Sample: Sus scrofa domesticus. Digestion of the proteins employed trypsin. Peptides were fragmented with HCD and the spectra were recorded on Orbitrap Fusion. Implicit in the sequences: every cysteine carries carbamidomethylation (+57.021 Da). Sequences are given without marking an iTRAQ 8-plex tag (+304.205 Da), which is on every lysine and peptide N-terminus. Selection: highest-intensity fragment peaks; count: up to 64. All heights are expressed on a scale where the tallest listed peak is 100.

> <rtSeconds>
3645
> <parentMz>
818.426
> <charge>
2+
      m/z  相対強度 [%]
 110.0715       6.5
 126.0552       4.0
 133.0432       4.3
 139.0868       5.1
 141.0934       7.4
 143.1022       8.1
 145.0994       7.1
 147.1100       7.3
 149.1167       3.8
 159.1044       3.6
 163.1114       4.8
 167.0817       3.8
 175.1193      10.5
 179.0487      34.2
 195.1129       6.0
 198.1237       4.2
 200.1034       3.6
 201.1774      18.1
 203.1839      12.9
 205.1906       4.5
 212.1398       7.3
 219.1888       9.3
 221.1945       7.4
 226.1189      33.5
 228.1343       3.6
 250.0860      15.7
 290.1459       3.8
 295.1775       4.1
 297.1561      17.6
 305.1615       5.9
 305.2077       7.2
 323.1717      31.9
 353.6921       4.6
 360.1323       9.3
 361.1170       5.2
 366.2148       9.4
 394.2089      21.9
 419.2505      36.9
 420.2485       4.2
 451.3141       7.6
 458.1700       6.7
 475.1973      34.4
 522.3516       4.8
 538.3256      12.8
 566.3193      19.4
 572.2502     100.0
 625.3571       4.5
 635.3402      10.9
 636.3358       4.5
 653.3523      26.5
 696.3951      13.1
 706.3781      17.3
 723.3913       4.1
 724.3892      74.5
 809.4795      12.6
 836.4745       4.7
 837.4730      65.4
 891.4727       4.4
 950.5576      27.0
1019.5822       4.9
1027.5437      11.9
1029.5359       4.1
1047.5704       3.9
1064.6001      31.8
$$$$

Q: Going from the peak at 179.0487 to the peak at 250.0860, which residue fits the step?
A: The distance between the peaks is 71.0373, which fits the residue mass of alanine (A), 71.0371.

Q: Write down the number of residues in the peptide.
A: The peptide is 12 residues long.

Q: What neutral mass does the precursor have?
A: 1634.837 Da, i.e. (m/z − 1.00728) × 2.

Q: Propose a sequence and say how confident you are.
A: NFSAIINPPQAC, 99%

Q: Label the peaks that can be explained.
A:
- 179.0487: y1
- 250.0860: y2
- 475.1973: y4
- 572.2502: y5
- 419.2505: b1
- 566.3193: b2
- 653.3523: b3
- 724.3892: b4
- 837.4730: b5
- 950.5576: b6
- 1064.6001: b7
- 360.1323: y3-H2O
- 361.1170: y3-NH3
- 458.1700: y4-NH3
- 635.3402: b3-H2O
- 636.3358: b3-NH3
- 706.3781: b4-H2O
- 1047.5704: b7-NH3
- 538.3256: a2
- 625.3571: a3
- 696.3951: a4
- 809.4795: a5
- 195.1129: int PP
- 198.1237: int PQ-CO
- 200.1034: int QA
- 226.1189: int PQ
- 228.1343: int IN
- 297.1561: int PQA
- 323.1717: int PPQ
- 394.2089: int PPQA
- 133.0432: imm(C(cam))

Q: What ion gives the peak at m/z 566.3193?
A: Ion: b2. m/z: 566.3193. Corresponds to the first 2 residues (NF), charge 1+.

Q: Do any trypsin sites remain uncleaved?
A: Zero missed sites.

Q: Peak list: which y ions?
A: y1, y2, y4 and y5.

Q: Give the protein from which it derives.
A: Acetyltransferase component of pyruvate dehydrogenase complex (A0A8D2A4H4), residues 596 to 607 (shared; other genes: 22).